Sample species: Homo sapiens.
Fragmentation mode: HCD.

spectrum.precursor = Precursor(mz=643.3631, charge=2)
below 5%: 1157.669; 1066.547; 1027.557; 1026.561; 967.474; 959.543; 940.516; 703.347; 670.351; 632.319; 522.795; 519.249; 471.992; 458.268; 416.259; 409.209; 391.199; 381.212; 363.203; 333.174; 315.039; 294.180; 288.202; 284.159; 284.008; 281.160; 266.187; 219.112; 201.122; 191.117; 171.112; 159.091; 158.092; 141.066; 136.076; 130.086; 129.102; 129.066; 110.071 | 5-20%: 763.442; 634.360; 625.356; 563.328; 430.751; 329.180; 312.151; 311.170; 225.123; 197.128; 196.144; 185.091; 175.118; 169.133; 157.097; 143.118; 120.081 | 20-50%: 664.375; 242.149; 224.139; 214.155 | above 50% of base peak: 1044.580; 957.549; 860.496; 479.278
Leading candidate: QLSPPVTFQLR (secure, 99%)
Calculated monoisotopic mass: 1284.7190 Da
Intensity explained: 86%
Cleavages seen: 10 of 10
Source protein: Nucleoplasmin-2 (NPM2, Q86SE8)
Protein's organism: Homo sapiens
Precursor neutral mass: 1284.712 Da
Residues the ladder does not order: none
Interpreted peaks: [(175.118, "y1"), (288.202, "y2"), (416.259, "y3"), (563.328, "y4"), (664.375, "y5"), (763.442, "y6"), (860.496, "y7"), (430.751, "y7++"), (957.549, "y8"), (479.278, "y8++"), (1044.580, "y9"), (522.795, "y9++"), (1157.669, "y10"), (242.149, "b2"), (329.180, "b3"), (158.092, "y1-NH3"), (940.516, "y8-NH3"), (1026.561, "y9-H2O"), (1027.557, "y9-NH3"), (224.139, "b2-H2O"), (225.123, "b2-NH3"), (311.170, "b3-H2O"), (312.151, "b3-NH3"), (409.209, "b4-NH3"), (214.155, "a2"), (634.360, "prec-H2O++"), (157.097, "int SP-CO"), (169.133, "int PV-CO"), (185.091, "int SP"), (197.128, "int PV"), (201.122, "int LS"), (294.180, "int PPV"), (381.212, "int SPPV"), (670.351, "int PPVTFQ"), (120.081, "imm F")]